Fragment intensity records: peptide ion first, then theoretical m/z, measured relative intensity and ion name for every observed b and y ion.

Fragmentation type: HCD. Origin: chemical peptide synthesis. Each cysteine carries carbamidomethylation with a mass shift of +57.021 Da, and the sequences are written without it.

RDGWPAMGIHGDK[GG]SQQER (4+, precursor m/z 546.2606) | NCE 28
BEGIN PEAKS
515.24 (1000) <b4>
750.35 (960) <y12²⁺>
684.83 (600) <y11²⁺>
556.60 (510) <y14³⁺>
785.87 (510) <y13²⁺>
683.33 (400) <b6>
599.78 (360) <y9²⁺>
306.65 (290) <b5²⁺>
834.40 (250) <y14²⁺>
432.22 (160) <y3>
656.32 (150) <y10²⁺>
647.31 (140) <y5>
560.28 (100) <y4>
1061.50 (100) <y8>
175.12 (80) <y1>
258.12 (80) <b4²⁺>
304.16 (70) <y2>
329.16 (60) <b3>
342.17 (60) <b6²⁺>
561.27 (60) <b10²⁺>
445.23 (50) <y6²⁺>
531.25 (50) <y8²⁺>
768.36 (50) <b13²⁺>
871.39 (50) <b8>
400.19 (40) <y9³⁺>
500.57 (40) <y12³⁺>
889.45 (40) <y6>
502.74 (30) <y7²⁺>
612.29 (30) <b5>
811.88 (30) <b14²⁺>
984.47 (30) <b9>
1198.56 (30) <y9>
272.14 (20) <b2>
280.64 (20) <y4²⁺>
324.16 (20) <y5²⁺>
407.69 (20) <b7²⁺>
436.20 (20) <b8²⁺>
584.27 (20) <b15³⁺>
END PEAKS

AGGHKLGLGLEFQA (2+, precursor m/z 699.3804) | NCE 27
BEGIN PEAKS
654.86 (1000) <b13²⁺>
517.29 (510) <b11²⁺>
1033.58 (490) <b11>
590.83 (460) <b12²⁺>
1180.65 (310) <b12>
904.54 (300) <b10>
218.11 (280) <y2>
365.18 (230) <y3>
564.33 (170) <b6>
734.43 (170) <b8>
451.24 (120) <b5>
452.77 (120) <b10²⁺>
323.15 (110) <b4>
621.35 (90) <b7>
791.45 (80) <b9>
663.86 (70) <y13²⁺>
947.52 (50) <y9>
1075.61 (50) <y10>
1212.67 (50) <y11>
606.84 (40) <y11²⁺>
664.33 (40) <y6>
494.22 (30) <y4>
635.35 (30) <y12²⁺>
END PEAKS

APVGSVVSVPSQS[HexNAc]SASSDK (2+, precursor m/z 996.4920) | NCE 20
BEGIN PEAKS
1196.53 (1000) <y10>
796.46 (570) <b9>
610.36 (200) <b7>
1382.63 (150) <y12>
511.29 (110) <b6>
697.39 (100) <b8>
1481.70 (80) <y13>
1295.60 (70) <y11>
884.38 (30) <y7>
412.22 (20) <b5>
147.11 (10) <y1>
END PEAKS

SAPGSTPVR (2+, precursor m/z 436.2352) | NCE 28
BEGIN PEAKS
357.20 (1000) <y7²⁺>
616.34 (150) <y6>
713.39 (100) <y7>
559.32 (70) <y5>
371.24 (40) <y3>
159.08 (30) <b2>
472.29 (20) <y4>
175.12 (10) <y1>
END PEAKS

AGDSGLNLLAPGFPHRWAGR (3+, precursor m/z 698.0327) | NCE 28
BEGIN PEAKS
682.87 (1000) <y12²⁺>
796.43 (940) <y14²⁺>
626.33 (680) <y11²⁺>
590.81 (600) <y10²⁺>
739.41 (470) <y13²⁺>
881.49 (350) <y16²⁺>
852.98 (210) <y15²⁺>
925.00 (150) <y17²⁺>
244.09 (80) <b3>
501.23 (80) <b6>
728.36 (80) <b8>
388.15 (70) <b5>
982.52 (60) <y18²⁺>
129.07 (40) <b2>
331.12 (40) <b4>
440.24 (40) <y7²⁺>
615.27 (30) <b7>
841.44 (30) <b9>
1011.03 (30) <y19²⁺>
802.42 (20) <b16²⁺>
895.46 (20) <b17²⁺>
912.48 (20) <b10>
END PEAKS

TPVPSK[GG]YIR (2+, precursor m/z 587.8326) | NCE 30
BEGIN PEAKS
877.49 (1000) <y6>
439.25 (330) <y6²⁺>
199.11 (190) <b2>
298.18 (190) <b3>
976.56 (120) <y7>
488.78 (70) <y7²⁺>
537.31 (60) <y8²⁺>
780.44 (50) <y5>
175.12 (30) <y1>
451.27 (10) <y3>
693.40 (10) <y4>
1073.61 (10) <y8>
END PEAKS

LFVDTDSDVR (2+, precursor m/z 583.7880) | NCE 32
BEGIN PEAKS
906.42 (1000) <y8>
807.35 (760) <y7>
261.16 (650) <b2>
274.19 (540) <y2>
692.32 (390) <y6>
476.25 (170) <y4>
1053.48 (140) <y9>
591.27 (100) <y5>
175.12 (70) <y1>
360.23 (20) <b3>
389.21 (10) <y3>
475.26 (10) <b4>
END PEAKS

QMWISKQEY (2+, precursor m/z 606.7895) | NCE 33
BEGIN PEAKS
654.31 (1000) <y5>
182.08 (800) <y1>
260.11 (440) <b2>
567.28 (370) <y4>
767.39 (360) <y6>
446.19 (330) <b3>
953.47 (310) <y7>
439.18 (220) <y3>
516.25 (80) <b8²⁺>
774.40 (80) <b6>
311.12 (50) <y2>
559.27 (40) <b4>
646.30 (30) <b5>
1031.50 (30) <b8>
387.70 (20) <b6²⁺>
477.24 (20) <y7²⁺>
902.46 (20) <b7>
1084.51 (20) <y8>
451.73 (10) <b7²⁺>
END PEAKS

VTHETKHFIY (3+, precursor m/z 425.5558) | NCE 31
BEGIN PEAKS
182.08 (1000) <y1>
490.75 (370) <b8²⁺>
537.77 (240) <y8²⁺>
588.30 (230) <y9²⁺>
201.12 (170) <b2>
295.17 (170) <y2>
417.22 (130) <b7²⁺>
579.29 (120) <y4>
338.18 (110) <b3>
467.22 (100) <b4>
937.48 (80) <y7>
547.29 (70) <b9²⁺>
808.44 (50) <y6>
568.27 (30) <b5>
696.37 (30) <b6>
404.72 (20) <y6²⁺>
707.39 (20) <y5>
980.49 (10) <b8>
END PEAKS

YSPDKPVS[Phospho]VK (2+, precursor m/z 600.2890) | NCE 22
BEGIN PEAKS
475.24 (1000) <y8²⁺>
591.28 (420) <b5>
949.48 (230) <y8>
251.10 (190) <b2>
518.76 (110) <y9²⁺>
609.30 (90) <y5>
147.11 (40) <y1>
246.18 (40) <y2>
737.40 (40) <y6>
413.18 (30) <y3>
463.18 (30) <b4>
787.40 (20) <b7>
1053.47 (20) <b9>
END PEAKS

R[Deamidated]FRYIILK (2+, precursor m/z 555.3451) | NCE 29
BEGIN PEAKS
850.49 (1000) <b6>
147.11 (650) <y1>
963.58 (560) <b7>
260.20 (550) <y2>
737.41 (340) <b5>
476.80 (150) <y7²⁺>
369.21 (130) <b5²⁺>
425.75 (90) <b6²⁺>
373.28 (80) <y3>
952.60 (80) <y7>
END PEAKS